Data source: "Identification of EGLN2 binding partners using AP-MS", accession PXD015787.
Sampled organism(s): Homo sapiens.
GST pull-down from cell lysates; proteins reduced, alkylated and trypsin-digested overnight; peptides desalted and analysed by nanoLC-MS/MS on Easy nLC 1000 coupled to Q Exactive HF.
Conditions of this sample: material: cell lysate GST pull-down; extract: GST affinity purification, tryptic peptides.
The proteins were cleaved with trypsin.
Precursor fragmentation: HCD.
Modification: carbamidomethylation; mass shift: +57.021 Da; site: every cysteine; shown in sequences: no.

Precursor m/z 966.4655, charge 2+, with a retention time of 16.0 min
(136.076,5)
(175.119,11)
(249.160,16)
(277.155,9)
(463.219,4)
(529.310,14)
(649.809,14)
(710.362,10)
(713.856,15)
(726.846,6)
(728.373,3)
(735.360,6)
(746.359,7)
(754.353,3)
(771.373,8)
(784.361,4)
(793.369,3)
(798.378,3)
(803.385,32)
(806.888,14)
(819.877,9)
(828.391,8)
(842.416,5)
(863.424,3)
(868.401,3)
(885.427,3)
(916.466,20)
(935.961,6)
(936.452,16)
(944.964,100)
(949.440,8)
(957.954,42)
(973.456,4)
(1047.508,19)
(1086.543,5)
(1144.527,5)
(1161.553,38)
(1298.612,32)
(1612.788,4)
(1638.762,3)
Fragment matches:
y1	175.119
y4	529.310
y6	746.359
y7	803.385
y8	916.466
y9	1047.508
y10	1161.553
y11	1298.612
y11 2+	649.809
y12 2+	735.360
y14 2+	828.391
b2	277.155
b4	463.219
b6	771.373
b7	885.427
y10-NH3	1144.527
y12-NH3 2+	726.846
y13-NH3 2+	784.361
y14-NH3	1638.762
y14-NH3 2+	819.877
b6-NH3	754.353
b7-NH3	868.401
a2	249.160
parent-NH3 2+	957.954
imm(Y)	136.076
Shortlist:
1. YIADK(carb)HNMLGGCPKER (0.90)
PTMs: carbamylation on K5; Formula: C81H130N26O25S2; Calculated mass: 1930.9142 Da; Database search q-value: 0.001; Protein match: Glutathione S-transferase class-mu 26 kDa isozyme (P08515); Observed mass: 1930.916 Da